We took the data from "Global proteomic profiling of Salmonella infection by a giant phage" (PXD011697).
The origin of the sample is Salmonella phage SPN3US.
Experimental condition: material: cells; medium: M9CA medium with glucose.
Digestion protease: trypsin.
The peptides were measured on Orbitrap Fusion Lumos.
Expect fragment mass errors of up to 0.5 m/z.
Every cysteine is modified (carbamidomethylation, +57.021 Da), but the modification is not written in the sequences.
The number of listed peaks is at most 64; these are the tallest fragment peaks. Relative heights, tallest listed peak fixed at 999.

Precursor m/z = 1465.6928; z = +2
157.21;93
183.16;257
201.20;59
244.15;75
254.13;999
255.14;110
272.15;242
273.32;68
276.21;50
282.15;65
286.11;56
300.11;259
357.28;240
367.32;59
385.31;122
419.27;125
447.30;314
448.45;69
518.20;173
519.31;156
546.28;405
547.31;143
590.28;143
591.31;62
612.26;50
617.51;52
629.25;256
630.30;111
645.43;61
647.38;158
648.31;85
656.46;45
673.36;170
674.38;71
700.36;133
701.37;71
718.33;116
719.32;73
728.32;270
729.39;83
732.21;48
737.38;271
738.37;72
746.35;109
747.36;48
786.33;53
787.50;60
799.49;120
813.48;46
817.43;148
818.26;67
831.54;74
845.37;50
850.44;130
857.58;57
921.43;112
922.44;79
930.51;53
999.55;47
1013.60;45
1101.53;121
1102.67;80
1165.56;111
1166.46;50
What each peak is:
b2-H2O	183.16
b2	201.20
a3	244.15
b3-H2O	254.13
b3	272.15
y2	276.21
a4	357.28
b4-H2O	367.32
b4	385.31
y4	519.31
y5	590.28
y5 13C	591.31
a7	656.46
y6	737.38
y6 13C	738.37
b8-H2O	813.48
b8	831.54
y7	850.44
y8	921.43
y8 13C	922.44
b9	930.51
b10-H2O	1013.60
y10	1165.56
y10 13C	1166.46
Plausible peptides:
#1 VTAIPSDFVTVASTESCPFAIM(ox)ANEEK: fairly high
Modifications: oxidation on M22
Formula: C127H200N30O45S2
Mass error: -0.5 ppm
Cleavages seen: 12 of 26
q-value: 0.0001